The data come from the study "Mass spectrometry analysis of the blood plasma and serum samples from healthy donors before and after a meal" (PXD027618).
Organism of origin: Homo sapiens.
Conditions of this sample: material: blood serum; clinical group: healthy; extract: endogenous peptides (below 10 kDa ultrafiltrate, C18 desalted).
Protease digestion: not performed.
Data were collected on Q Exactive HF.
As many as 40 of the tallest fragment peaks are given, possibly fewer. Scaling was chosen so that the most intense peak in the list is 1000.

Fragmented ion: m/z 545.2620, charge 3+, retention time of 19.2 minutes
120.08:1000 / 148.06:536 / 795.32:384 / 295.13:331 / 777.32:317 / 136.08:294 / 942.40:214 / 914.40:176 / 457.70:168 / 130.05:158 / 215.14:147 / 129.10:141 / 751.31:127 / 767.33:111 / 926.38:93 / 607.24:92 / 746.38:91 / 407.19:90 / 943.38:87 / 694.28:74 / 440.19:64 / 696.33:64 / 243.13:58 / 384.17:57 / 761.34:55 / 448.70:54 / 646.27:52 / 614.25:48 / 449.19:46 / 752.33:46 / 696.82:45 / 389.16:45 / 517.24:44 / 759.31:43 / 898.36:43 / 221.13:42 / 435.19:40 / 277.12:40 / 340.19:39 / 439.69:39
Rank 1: LESEEKGDPNKPSGF
Probability: 0.60
Close rivals: other - 0.40
Precursor neutral mass: 1632.764 Da
What each peak is: imm F (120.08), a2 (215.14), b2 (243.13), int(PNK) (340.19), y4 (407.19), y13++ (696.33), y7 (746.38), y14-NH3++ (752.33)